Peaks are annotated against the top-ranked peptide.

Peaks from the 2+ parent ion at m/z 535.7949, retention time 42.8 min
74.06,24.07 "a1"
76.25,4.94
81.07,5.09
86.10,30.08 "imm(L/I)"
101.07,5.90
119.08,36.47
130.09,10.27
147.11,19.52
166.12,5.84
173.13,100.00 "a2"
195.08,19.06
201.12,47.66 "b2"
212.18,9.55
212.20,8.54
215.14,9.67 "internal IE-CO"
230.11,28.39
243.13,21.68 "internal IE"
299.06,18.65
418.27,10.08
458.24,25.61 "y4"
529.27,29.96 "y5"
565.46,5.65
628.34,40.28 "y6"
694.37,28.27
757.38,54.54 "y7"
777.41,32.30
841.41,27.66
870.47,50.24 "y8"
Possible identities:
1. TVIEVAGPER - 99%
Modifications: none
Molecular formula: C46H79N13O16
Calculated monoisotopic mass: 1069.5768 Da
Precursor error: -1.4 ppm
Explained intensity: 61%
Backbone bonds with an ion: 5 of 9
Measured neutral mass: 1069.575 Da

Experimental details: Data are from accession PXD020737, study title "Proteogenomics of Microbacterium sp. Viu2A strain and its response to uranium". Origin (species): Microbacterium sp. Recorded for this sample: strain: Viu2A. Digestion of the proteins employed trypsin. Instrument used: Q Exactive HF.